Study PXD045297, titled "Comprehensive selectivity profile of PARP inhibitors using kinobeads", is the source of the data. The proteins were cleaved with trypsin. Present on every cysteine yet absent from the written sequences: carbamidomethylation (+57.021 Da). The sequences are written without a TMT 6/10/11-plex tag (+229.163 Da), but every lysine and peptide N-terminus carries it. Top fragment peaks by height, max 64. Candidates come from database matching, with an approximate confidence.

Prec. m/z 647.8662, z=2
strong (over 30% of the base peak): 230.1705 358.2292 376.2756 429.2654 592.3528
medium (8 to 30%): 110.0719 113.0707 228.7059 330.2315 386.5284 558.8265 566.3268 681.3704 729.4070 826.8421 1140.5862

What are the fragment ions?
y1 +K (376.2756) | y3 +TD (592.3528) | y4 +H (729.4070) | b1 +Q (358.2292) | b2 +A (429.2654) | b3 +H (566.3268) | a1 (330.2315) | Imm-H (110.0719) | tag ion (230.1705)

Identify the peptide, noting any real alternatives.
QAHHTDK [confident, 98%]

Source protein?
Protein-glutamine gamma-glutamyltransferase E (TGM3, Q08188), residues 18 to 24.

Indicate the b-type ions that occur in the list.
b1, b2 and b3.

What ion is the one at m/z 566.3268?
The peak at m/z 566.3268 comes from b3, that is, the first 3 residues (QAH), charge 1+.